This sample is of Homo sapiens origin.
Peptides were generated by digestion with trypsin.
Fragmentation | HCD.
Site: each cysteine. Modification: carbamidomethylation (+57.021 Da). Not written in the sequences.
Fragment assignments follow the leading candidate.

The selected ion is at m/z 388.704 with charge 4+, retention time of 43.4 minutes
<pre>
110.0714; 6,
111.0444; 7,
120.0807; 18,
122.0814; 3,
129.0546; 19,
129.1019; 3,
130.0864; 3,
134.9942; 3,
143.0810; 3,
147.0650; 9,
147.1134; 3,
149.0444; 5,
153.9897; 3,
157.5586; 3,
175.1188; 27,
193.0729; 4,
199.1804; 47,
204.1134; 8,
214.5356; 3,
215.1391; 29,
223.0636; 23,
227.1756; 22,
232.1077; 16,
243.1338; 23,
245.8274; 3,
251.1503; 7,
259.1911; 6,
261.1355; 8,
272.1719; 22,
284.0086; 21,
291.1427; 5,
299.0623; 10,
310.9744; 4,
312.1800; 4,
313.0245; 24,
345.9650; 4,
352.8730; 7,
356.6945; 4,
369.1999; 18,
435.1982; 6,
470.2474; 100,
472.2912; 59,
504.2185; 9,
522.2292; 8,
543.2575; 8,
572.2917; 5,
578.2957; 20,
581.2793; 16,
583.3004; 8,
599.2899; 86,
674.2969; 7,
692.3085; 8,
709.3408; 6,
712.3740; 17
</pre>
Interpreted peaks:
175.1188 → y1
312.1800 → y2
369.1999 → y3
470.2474 → y4
599.2899 → y5
712.3740 → y6
356.6945 → y6^2+
251.1503 → b2
581.2793 → y5-H2O
291.1427 → y5-H2O^2+
709.3408 → b6-H2O
583.3004 → b10-H2O^2+
110.0714 → immonium H
Likeliest peptide: LHLESM(+15.99)LLETGHR
Reliability: secure
Modified residues: oxidation on M6
Chemical formula: C66H110N20O21S
Calculated monoisotopic mass: 1550.7875 Da
Matched intensity: 38%
Cleavages seen: 7 of 12
From protein: Cyclin-dependent kinase 2-interacting protein (CINP, Q9BW66)
Organism: Homo sapiens
Observed mass: 1550.787 Da
Order taken from the database: L1-H2, L3-L7